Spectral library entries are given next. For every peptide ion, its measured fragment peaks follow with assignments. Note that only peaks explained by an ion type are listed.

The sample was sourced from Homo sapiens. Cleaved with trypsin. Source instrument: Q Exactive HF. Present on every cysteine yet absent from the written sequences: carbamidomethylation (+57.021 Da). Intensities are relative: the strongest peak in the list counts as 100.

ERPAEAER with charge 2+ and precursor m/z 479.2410
102.055 5 a1
112.087 5 R-NH3 immonium
158.093 13 y1-NH3
175.119 67 y1
201.088 3 AE internal
269.124 58 b2-NH3
286.150 30 b2
336.670 22 y6 2+
375.200 24 y3
406.206 6 y7-NH3 2+
414.719 53 y7 2+
470.233 26 precursor-H2O 2+
504.240 11 y4
575.276 12 y5
583.282 18 b5
654.320 22 b6
672.329 100 y6
755.364 11 a7
783.363 19 b7
ID confidence: 0.99

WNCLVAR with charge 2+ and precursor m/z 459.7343
133.043 4 C(cam) immonium
158.092 3 y1-NH3
159.091 100 W immonium
175.119 29 y1
246.156 14 y2
275.081 4 NC internal
284.103 26 b2-NH3
301.131 5 b2
328.196 5 y3-NH3
345.224 26 y3
441.282 4 y4-NH3
451.216 5 precursor-NH3 2+
618.337 66 y5
715.355 20 y6-NH3
732.379 68 y6
ID confidence: 0.99

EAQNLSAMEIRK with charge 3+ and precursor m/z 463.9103
101.071 31 Q immonium
102.055 8 a1
104.053 12 M immonium
112.087 7 R-NH3 immonium
129.102 100 y1-H2O
130.087 8 y1-NH3
147.113 27 y1
173.092 9 a2
183.076 39 b2-H2O
200.140 24 y3-NH3 2+
311.133 19 b3-H2O
338.692 10 y5 2+
374.213 12 y6 2+
416.298 30 y3
417.729 24 y7 2+
531.296 7 y9 2+
545.341 28 y4
676.379 48 y5
747.414 31 y6
834.452 49 y7
ID confidence: 0.99

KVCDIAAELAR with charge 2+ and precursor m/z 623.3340
101.108 3 a1
175.119 20 y1
200.173 3 a2
210.161 6 b2-H2O
228.170 6 b2
276.067 4 CD internal
359.241 7 y3
389.150 5 CDI internal
503.230 5 b4
559.319 6 y5
630.359 43 y6
743.444 29 y7
858.474 23 y8
1018.497 100 y9
1117.569 38 y10
ID confidence: 0.99